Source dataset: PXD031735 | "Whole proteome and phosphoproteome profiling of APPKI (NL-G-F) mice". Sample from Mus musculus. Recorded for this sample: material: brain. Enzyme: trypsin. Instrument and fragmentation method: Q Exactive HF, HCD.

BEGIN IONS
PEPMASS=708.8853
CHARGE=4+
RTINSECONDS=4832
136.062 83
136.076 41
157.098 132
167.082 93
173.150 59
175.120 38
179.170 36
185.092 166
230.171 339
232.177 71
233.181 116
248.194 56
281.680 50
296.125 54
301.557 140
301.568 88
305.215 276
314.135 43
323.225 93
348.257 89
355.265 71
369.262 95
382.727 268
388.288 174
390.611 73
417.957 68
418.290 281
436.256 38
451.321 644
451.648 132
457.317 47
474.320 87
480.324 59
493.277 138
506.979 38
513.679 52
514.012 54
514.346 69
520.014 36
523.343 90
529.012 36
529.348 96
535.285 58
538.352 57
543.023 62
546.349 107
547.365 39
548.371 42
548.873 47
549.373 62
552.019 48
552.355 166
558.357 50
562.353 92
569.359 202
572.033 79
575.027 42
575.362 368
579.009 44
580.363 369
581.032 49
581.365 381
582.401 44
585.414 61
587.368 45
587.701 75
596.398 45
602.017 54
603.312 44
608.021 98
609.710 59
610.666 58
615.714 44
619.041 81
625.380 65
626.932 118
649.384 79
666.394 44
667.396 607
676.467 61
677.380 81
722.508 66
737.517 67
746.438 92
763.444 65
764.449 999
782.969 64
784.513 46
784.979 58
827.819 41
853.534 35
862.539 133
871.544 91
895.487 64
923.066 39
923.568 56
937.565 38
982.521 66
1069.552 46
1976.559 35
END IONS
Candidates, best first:
1. [+304.2071]-K[+304.2071]K[+304.2071]T[+79.9663]VS[+79.9663]FSSMPSEK[+304.2071] [probable, 95%]
Molecular formula: C95[13C]28H208N20[15N]8O39P2S; Calculated monoisotopic mass: 2831.5052 Da; Precursor mass error: +2.4 ppm; Backbone bonds with an ion: 9 of 12; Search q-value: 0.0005; Protein match: Inactive phospholipase C-like protein 1 (Plcl1, Q3USB7); Precursor neutral mass: 2831.512 Da
Peak assignments:
m/z 451.321: y1+ +K[+304.2071]
m/z 580.363: y2+ +E
m/z 667.396: y3+ +S
m/z 764.449: y4+ +P
m/z 382.727: y4++
m/z 895.487: y5+ +M
m/z 982.521: y6+ +S
m/z 1069.552: y7+ +S
m/z 535.285: y7++
m/z 737.517: b1+ +[+304.2071]-K[+304.2071]
m/z 369.262: b1++
m/z 585.414: b2++ +K[+304.2071]
m/z 390.611: b2+++
m/z 562.353: y2-H2O+
m/z 281.680: y2-H2O++
m/z 649.384: y3-H2O+
m/z 746.438: y4-H2O+
m/z 626.932: b3-H3PO4++
m/z 676.467: b4-H3PO4++
m/z 296.125: int PSE-H2O
m/z 314.135: int PSE
m/z 305.215: cleaved tag